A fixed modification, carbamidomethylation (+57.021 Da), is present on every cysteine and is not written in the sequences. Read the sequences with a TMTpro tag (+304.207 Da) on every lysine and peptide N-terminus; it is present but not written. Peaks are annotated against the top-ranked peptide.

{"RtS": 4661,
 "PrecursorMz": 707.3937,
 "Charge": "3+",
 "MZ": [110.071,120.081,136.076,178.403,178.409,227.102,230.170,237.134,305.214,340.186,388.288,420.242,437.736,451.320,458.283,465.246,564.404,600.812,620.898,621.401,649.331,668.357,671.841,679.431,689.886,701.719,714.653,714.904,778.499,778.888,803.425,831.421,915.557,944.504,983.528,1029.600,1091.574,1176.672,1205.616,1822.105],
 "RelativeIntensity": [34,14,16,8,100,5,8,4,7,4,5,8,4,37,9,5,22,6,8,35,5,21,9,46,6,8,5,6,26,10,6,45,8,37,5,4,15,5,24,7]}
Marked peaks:
110.071	imm H
120.081	imm F
136.076	imm Y
237.134	int HV
305.214	cleaved tag
420.242	b1
451.320	y1
458.283	y5^2
465.246	int HVDI
564.404	y2
668.357	b3
671.841	b8^2
679.431	y3
701.719	precursor-NH3^3
778.499	y4
778.888	b10^2
803.425	a4
831.421	b4
915.557	y5
944.504	b5
1029.600	y6
1091.574	b6
1176.672	y7
1205.616	b7
Proposed sequence: DTFYIFNHVDIK
ID confidence: near certain, 99%
Modifications: only the fixed ones | Molecular formula: C88[13C]14H152N18[15N]4O26 | Matched intensity: 66% | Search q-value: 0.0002 | Measured neutral mass: 2119.159 Da | Order taken from the database: T2-F3

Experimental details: In terms of species, the sample is from Homo sapiens. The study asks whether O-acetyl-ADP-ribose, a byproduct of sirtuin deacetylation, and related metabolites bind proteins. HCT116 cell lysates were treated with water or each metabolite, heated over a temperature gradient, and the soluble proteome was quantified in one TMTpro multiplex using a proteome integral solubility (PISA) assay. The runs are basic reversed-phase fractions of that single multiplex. The protease used was trypsin. Tandem mass spectra were obtained on Orbitrap Fusion Lumos by means of HCD fragmentation.